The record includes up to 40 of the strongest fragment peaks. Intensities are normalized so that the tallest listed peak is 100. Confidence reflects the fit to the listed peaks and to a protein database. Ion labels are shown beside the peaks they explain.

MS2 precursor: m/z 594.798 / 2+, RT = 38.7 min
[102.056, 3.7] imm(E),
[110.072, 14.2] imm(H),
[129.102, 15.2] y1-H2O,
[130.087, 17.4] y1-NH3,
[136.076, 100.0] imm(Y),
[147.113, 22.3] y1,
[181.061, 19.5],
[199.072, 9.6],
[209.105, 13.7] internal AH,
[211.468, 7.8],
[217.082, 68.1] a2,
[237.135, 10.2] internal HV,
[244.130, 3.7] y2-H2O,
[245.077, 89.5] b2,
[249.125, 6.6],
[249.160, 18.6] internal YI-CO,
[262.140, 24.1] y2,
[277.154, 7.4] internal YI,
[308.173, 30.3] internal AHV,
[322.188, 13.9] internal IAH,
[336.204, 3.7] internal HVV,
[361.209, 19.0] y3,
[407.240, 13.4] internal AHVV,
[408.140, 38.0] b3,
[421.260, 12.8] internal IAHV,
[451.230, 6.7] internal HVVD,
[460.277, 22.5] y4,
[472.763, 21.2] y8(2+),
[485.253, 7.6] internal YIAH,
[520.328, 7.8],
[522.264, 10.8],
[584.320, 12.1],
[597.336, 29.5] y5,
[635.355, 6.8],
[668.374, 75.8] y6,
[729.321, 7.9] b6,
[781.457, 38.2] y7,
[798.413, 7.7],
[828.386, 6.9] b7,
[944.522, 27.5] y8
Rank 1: DEYIAHVVDK
Probability: 0.99
Alternatives: none close
PTMs: none | Chemical formula: C53H81N13O18 | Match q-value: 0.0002 | From protein: Iron-only hydrogenase,electron-transferring subunit HymB-like (CD630_34060, Q180Q4) | Observed mass: 1187.581 Da | Residues whose order the peaks leave open: D1-E2

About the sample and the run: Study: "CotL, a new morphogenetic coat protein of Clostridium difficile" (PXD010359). The sample was prepared from Clostridioides difficile 630. Recorded for this sample: strain: 630; material: spores; extract: total spore proteins, urea 8 M. Digestion of the proteins employed trypsin. The peptide ions were fragmented by HCD; the mass spectrometer was Q Exactive HF.